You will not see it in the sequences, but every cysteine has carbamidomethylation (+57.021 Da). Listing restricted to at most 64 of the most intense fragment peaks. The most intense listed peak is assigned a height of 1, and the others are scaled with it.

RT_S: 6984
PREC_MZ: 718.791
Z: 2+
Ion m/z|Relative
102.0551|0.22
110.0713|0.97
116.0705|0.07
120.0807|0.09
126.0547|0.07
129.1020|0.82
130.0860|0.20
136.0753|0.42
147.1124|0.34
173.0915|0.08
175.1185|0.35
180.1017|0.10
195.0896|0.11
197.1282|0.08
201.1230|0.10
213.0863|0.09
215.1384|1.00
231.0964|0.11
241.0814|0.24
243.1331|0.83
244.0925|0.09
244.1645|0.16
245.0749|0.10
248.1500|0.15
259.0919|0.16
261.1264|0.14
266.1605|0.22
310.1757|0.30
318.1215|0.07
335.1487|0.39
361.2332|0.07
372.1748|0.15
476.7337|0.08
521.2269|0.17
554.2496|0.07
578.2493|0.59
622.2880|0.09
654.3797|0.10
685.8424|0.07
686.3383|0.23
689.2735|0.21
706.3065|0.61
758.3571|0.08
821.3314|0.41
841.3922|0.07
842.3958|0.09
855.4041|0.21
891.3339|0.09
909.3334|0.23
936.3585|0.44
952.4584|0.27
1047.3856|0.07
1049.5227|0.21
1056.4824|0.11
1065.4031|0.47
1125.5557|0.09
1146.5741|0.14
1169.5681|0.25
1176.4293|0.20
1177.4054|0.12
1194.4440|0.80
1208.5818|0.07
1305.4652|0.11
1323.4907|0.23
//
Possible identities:
  IEEEDDQGWCR - very high, 99%
Modifications: only the fixed ones
Share of listed intensity explained: 52%
Bonds covered: 10 of 10
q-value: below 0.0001
Species: Danio rerio
Measured neutral mass: 1435.567 Da
Stretches of unproven order: none
Annotation: 215.1384 [a2]; 243.1331 [b2]; 1194.4440 [y9]; 706.3065 [y5]; 578.2493 [y4]; 1065.4031 [y8]; 936.3585 [y7]; 821.3314 [y6]; 335.1487 [y2]; 175.1185 [y1]; 241.0814 [EE-H2O internal]; 1323.4907 [y10]; 102.0551 [imm E]; 689.2735 [y5-NH3]; 1176.4293 [y9-H2O]; 521.2269 [y3]; 259.0919 [EE internal]; 372.1748 [b3]; 231.0964 [EE-CO internal]; 1305.4652 [y10-H2O]; 245.0749 [ED internal]; 244.0925 [DQ internal]; 1047.3856 [y8-H2O]; 318.1215 [y2-NH3]

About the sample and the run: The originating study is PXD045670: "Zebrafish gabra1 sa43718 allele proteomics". In terms of species, the sample is from Danio rerio. Conditions of this sample: material: whole brain homogenate. Proteins were proteolysed with trypsin. Spectrometer: Q Exactive.